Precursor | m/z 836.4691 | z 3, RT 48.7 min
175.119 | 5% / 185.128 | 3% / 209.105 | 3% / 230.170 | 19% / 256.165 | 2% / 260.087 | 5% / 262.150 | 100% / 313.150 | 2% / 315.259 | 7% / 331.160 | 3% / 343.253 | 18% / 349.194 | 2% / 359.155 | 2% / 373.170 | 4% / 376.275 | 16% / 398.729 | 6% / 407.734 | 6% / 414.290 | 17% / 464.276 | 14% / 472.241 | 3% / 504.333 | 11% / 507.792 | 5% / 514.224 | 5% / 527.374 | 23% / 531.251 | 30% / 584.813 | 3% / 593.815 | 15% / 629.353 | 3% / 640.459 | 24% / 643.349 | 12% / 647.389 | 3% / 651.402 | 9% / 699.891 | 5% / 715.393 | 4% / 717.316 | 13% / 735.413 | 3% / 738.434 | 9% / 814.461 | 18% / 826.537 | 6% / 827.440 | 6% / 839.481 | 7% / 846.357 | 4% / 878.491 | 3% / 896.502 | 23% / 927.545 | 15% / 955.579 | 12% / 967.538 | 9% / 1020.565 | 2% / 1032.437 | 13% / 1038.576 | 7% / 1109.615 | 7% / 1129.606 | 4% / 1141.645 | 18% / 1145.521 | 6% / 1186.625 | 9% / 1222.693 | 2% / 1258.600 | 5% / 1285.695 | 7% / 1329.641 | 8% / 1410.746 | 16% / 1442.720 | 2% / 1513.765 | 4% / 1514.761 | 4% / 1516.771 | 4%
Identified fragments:
* 376.275 = y1
* 504.333 = y2
* 651.402 = y3
* 738.434 = y4
* 839.481 = y5
* 896.502 = y6
* 967.538 = y7
* 1038.576 = y8
* 1109.615 = y9
* 1222.693 = y10
* 715.393 = b6
* 814.461 = b7
* 927.545 = b8
* 1129.606 = b10
* 1186.625 = b11
* 1285.695 = b12
* 878.491 = y6-H2O
* 1020.565 = y8-H2O
* 256.165 = IAA internal
* 260.087 = SDG internal
* 359.155 = SDGV internal
* 373.170 = ISDG internal
* 230.170 = whole tag
Top hit: [+229.1629]-GLGGNSVISDGVIAAAGTSFQK[+229.1629] - 0.98
PTMs: a TMT 6/10/11-plex tag on the N-terminus and a TMT 6/10/11-plex tag on K22; Formula: C104[13C]8H185N27[15N]2O35; Monoisotopic mass: 2506.3797 Da; Mass error: +2.3 ppm; Intensity explained: 30%; Cleavages seen: 15 of 21; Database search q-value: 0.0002; Observed mass: 2506.385 Da; Residues whose order the peaks leave open: G1-S6, S9-D10

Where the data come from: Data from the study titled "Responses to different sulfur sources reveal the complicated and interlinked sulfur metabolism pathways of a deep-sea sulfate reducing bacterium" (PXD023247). In terms of species, the sample is from Oceanidesulfovibrio marinus. Experimental condition: run type: fraction series; strain: CS1; material: cells. Protease for the digest: trypsin. Peptides were fragmented with HCD and the spectra were recorded on Q Exactive Plus.